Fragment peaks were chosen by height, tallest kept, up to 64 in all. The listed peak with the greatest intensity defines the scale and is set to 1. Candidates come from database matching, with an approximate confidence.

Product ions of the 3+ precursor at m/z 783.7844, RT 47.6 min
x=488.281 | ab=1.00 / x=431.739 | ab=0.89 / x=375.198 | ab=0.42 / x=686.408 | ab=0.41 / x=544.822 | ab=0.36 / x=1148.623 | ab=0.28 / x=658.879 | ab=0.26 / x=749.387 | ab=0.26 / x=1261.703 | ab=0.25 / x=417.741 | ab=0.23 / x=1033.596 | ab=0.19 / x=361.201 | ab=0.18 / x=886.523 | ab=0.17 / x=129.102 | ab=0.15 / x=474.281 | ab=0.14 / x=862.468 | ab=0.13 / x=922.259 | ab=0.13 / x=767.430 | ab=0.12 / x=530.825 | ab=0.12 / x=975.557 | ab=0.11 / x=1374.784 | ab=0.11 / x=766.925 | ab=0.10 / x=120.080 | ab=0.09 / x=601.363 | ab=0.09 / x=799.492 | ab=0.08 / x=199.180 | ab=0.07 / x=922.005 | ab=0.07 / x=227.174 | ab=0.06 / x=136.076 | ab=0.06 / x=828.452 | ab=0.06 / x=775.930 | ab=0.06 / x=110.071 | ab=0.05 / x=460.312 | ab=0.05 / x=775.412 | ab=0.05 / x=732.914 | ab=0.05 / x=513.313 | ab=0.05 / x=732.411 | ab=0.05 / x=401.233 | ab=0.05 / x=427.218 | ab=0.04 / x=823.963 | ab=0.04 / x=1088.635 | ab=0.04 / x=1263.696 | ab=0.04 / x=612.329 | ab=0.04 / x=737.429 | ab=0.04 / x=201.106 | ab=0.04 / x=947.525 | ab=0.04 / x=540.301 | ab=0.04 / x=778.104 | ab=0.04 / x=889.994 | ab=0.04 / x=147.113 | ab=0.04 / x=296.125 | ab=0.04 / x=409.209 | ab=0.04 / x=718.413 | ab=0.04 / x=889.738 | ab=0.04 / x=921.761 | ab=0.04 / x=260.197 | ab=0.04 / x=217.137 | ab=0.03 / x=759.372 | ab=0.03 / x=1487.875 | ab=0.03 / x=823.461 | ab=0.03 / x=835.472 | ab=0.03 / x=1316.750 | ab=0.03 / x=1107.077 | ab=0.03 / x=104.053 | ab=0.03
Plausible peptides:
- MLRPGGHLLILDFSLPESLLK [99%]
PTMs: none | Molecular formula: C109H181N27O28S | Calculated mass: 2348.3290 Da | Error: +1.0 ppm | Bond coverage: 14 of 20 | From protein: Demethylmenaquinone methyltransferase (menG, B2ULA5) | Species: Akkermansia muciniphila | Order not fixed by the main ion series: M1-R3, P4-G6, P16-E17, S18-L19
Peak labels:
488.281 b9²⁺
431.739 b8²⁺
375.198 b7²⁺
686.408 y6
544.822 b10²⁺
1148.623 y10
658.879 b12²⁺
749.387 b7
1261.703 y11
1033.596 y9
886.523 y8
129.102 y1-H2O
862.468 b8
767.430 b14-H2O²⁺ M+1
975.557 b9
1374.784 y12
766.925 b14-H2O²⁺
120.080 imm F
601.363 b11²⁺
799.492 y7
199.180 internal LL-CO
227.174 internal LL
775.930 b14²⁺
110.071 imm H
460.312 y4
732.914 b13²⁺ M+1
732.411 b13²⁺
401.233 b3
427.218 internal SLPE
823.963 b15-NH3²⁺
1088.635 b10
612.329 b6
540.301 internal PESLL
778.104 p-NH3³⁺
147.113 y1
260.197 y2
217.137 a2
1487.875 y13
823.461 b15-H2O²⁺
1316.750 b12
104.053 imm M

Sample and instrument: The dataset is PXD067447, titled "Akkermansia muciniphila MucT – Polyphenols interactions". Sample from Akkermansia muciniphila ATCC BAA-835. Digestion was done with trypsin. The mass spectrometer used was Orbitrap Exploris 480, with HCD as the fragmentation method.